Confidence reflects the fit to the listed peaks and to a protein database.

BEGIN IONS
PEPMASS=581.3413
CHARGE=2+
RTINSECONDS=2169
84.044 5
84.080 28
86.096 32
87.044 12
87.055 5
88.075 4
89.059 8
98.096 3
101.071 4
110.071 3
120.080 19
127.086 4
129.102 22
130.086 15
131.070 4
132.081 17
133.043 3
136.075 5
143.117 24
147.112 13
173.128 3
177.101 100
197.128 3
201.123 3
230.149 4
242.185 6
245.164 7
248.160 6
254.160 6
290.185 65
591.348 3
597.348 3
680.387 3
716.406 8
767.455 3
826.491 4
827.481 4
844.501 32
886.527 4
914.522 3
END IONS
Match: [Carbamidomethyl]-FLPRPVFTK (0.70)
Annotated peaks: 147.112 y1, 248.160 y2, 591.348 y5, 844.501 y7, 767.455 b6, 914.522 b7, 129.102 y1-18, 130.086 y1-17, 230.149 y2-18, 826.491 y7-18, 827.481 y7-17, 177.101 a1, 290.185 a2, 886.527 a7, 197.128 internal PV, 254.160 internal PR, 597.348 internal PRPVF, 84.080 Imm-K-17, 86.096 Imm-L/I, 120.080 Imm-F

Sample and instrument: Enzyme used for proteolysis: trypsin. Tandem mass spectra were obtained by HCD.